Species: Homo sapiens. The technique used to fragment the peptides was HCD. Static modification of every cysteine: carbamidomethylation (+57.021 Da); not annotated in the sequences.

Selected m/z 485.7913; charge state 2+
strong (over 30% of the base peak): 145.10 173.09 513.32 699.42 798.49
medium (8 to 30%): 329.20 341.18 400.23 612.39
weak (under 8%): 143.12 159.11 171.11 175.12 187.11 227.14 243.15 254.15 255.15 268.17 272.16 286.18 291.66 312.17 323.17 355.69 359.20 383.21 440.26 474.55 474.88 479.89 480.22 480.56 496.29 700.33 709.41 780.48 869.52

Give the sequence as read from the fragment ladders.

From precursor m/z 485.7913 and charge 2+, the neutral mass comes to 969.568 Da.

y-ion series, C-terminus onward, starting at 19.018 (water plus a proton):
y1 175.12: +156.10 = R
y3 329.20: +154.08 = perhaps G + P (order unknown)
y4 400.23: +71.03 = A
y5 513.32: +113.09 = L/I
y6 612.39: +99.07 = V
y7 699.42: +87.03 = S
y8 798.49: +99.07 = V
y9 869.52: +71.03 = A
From: last y ion; to: whole peptide (MH+); difference: 101.06 = T

b ladder, starting at 1.007 for a proton, read from the N-terminus:
b2 173.09: +172.08 = perhaps A + T (order unknown)
b3 272.16: +99.07 = V
b4 359.20: +87.04 = S

The steps fix TAVSVLA<154.08>R, where a mass stands for residues that they leave open. Read L as L or I.

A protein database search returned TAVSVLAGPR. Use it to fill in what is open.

Gap 154.08 -> GP (154.074)
Its calculated mass is 969.561 Da, and the precursor gives 969.568.

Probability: 99%
Assignments: 175.12 -> y1, 329.20 -> y3, 400.23 -> y4, 513.32 -> y5, 612.39 -> y6, 699.42 -> y7, 798.49 -> y8, 869.52 -> y9, 173.09 -> b2, 272.16 -> b3, 359.20 -> b4, 255.15 -> y2-NH3, 312.17 -> y3-NH3, 383.21 -> y4-NH3, 496.29 -> y5-NH3, 780.48 -> y8-H2O, 254.15 -> b3-H2O, 341.18 -> b4-H2O, 440.26 -> b5-H2O, 145.10 -> a2, 143.12 -> internal-AV-CO, 159.11 -> internal-VS-CO, 171.11 -> internal-AV, 187.11 -> internal-VS, 268.17 -> internal-VSV-H2O, 286.18 -> internal-VSV